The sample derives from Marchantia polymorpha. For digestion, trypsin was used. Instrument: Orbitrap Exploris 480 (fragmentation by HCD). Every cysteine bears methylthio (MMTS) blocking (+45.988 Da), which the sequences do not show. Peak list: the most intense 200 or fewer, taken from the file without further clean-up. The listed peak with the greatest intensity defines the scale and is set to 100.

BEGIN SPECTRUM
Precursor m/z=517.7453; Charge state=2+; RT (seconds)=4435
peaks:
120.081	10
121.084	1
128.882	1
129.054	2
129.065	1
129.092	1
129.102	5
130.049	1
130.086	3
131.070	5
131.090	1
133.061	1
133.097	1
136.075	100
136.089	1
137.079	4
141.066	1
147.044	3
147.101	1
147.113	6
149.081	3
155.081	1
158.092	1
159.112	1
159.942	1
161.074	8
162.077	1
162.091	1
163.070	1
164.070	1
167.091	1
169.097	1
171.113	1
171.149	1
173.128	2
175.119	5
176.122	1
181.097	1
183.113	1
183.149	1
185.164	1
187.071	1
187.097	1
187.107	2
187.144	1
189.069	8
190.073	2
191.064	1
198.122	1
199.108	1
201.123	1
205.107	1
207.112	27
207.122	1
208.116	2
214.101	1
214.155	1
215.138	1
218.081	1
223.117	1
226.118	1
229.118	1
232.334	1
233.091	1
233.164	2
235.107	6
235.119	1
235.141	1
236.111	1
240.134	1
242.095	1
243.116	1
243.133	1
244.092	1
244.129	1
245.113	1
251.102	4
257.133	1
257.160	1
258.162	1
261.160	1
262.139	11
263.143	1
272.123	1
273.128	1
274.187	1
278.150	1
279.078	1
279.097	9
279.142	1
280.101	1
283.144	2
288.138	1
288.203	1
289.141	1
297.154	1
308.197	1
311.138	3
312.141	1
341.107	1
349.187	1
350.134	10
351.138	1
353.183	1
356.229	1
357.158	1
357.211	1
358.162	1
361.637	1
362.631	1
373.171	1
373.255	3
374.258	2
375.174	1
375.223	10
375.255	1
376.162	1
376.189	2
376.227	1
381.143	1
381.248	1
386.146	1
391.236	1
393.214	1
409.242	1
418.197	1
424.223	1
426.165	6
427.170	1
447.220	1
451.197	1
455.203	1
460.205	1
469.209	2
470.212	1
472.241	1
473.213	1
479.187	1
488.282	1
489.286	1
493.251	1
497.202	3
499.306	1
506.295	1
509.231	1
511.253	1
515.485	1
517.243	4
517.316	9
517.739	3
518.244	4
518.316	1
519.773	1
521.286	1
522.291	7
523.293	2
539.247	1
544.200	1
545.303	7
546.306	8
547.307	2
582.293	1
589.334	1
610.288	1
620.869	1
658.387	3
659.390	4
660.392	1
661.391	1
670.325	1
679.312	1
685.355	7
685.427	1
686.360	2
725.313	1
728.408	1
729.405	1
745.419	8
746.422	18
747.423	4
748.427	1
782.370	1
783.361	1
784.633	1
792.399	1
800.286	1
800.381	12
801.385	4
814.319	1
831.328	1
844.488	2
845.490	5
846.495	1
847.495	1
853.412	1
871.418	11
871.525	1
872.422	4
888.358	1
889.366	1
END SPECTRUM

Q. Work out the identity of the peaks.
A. y1 147.11, y2 262.14, y3 375.22, y4 522.29, y5 685.36, y6 800.38, y7 871.42, b2 235.11, b3 350.13, y1-H2O 129.10, y1-NH3 130.09, y2-H2O 244.13, y2-NH3 245.11, y3-H2O 357.21, y6-H2O 782.37, y6-NH3 783.36, y7-H2O 853.41, a2 207.11, p-NH3^2+ 509.23, int. AD 187.07, int. LD-CO 201.12, int. LD 229.12, int. FL-CO 233.16, int. DY-CO 251.10, int. FL 261.16, int. DY 279.10, int. YF-CO 283.14, int. YF 311.14, int. FLD 376.19, int. YFL 424.22, int. DYF 426.17, int. ADYF 497.20, int. DYFL 539.25, imm. F 120.08, imm. Y 136.08, imm. F isotope 121.08, y1-NH3 isotope 131.09, imm. Y isotope 137.08, a2 isotope 208.12, b2 isotope 236.11, y2 isotope 263.14, int. DY isotope 280.10, int. YF isotope 312.14, b3 isotope 351.14, int. DYF isotope 427.17, y4 isotope 523.29, y5 isotope 686.36, y6 isotope 801.39, y7 isotope 872.42

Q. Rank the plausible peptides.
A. YADYFLDK, probability 99%

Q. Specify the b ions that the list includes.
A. b2 and b3.

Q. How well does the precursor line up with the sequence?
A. Calc. m/z 517.7451, error +0.4 ppm.

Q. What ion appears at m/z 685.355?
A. m/z 685.355 is assigned as y5, that is, the last 5 residues (YFLDK), charge 1+.